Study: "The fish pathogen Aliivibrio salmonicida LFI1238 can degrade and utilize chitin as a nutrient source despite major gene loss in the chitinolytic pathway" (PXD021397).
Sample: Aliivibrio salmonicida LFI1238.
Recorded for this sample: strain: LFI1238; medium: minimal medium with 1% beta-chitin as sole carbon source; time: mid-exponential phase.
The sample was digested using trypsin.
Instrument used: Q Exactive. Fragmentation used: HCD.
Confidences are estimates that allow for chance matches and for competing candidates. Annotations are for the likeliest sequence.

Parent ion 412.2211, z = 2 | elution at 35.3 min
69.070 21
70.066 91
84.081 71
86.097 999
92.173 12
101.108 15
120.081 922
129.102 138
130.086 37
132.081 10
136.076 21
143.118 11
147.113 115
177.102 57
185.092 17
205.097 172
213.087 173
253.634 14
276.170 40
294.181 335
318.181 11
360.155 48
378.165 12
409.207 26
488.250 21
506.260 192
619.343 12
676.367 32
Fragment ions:
immonium P	70.066
immonium K-NH3	84.081
immonium L/I	86.097
immonium K	101.108
immonium F	120.081
y1-H2O	129.102
y1-NH3	130.086
y1	147.113
a2	177.102
internal PD-CO	185.092
b2	205.097
internal PD	213.087
y4²⁺	253.634
y2-H2O	276.170
y2	294.181
b3	318.181
internal PDF	360.155
y3	409.207
y4-H2O	488.250
y4	506.260
y5	619.343
y6	676.367
Peptide call: FGIPDFK (confidence 0.99)
Theoretical neutral mass: 822.4276 Da
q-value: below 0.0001
Source protein: Glutamate synthase, small subunit (VSAL_I2563, B6EKZ5)
Residues: 185-191
Taxon: Aliivibrio salmonicida
Neutral mass: 822.428 Da
Order not shown by the fragments: none